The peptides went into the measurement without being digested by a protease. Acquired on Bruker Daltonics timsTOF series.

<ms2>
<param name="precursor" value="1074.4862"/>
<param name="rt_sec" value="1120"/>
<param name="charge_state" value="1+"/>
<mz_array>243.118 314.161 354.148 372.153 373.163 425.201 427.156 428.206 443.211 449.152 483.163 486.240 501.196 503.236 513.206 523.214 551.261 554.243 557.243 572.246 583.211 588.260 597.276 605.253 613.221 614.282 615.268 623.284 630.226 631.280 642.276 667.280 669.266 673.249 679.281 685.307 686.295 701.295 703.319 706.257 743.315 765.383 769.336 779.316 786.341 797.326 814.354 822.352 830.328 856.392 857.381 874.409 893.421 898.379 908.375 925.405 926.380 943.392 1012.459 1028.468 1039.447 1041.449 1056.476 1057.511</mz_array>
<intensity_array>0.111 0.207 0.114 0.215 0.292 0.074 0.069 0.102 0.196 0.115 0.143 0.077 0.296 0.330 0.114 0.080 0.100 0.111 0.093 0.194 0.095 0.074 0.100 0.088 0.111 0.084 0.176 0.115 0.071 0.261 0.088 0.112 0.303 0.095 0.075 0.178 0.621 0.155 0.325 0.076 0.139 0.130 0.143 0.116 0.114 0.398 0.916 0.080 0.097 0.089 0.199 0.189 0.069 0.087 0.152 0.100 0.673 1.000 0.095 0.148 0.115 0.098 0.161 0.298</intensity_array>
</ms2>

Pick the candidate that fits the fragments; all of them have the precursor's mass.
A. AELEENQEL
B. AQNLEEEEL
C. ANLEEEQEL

AELEENQEL, labeled A. Per candidate, the matched b and y ions number 7 for A, 3 for B and 5 for C.

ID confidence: 0.99
Assigned peaks:
| m/z | ion |
|---|---|
| 372.153 | ENQ internal |
| 425.201 | b4-H2O |
| 443.211 | b4 |
| 501.196 | EENQ internal |
| 503.236 | y4 |
| 554.243 | b5-H2O |
| 572.246 | b5 |
| 614.282 | y5-H2O |
| 615.268 | y5-NH3 |
| 669.266 | b6-NH3 |
| 686.295 | b6 |
| 743.315 | y6-H2O |
| 797.326 | b7-NH3 |
| 814.354 | b7 |
| 856.392 | y7-H2O |
| 857.381 | y7-NH3 |
| 874.409 | y7 |
| 926.380 | b8-NH3 |
| 943.392 | b8 |
| 1056.476 | p-H2O |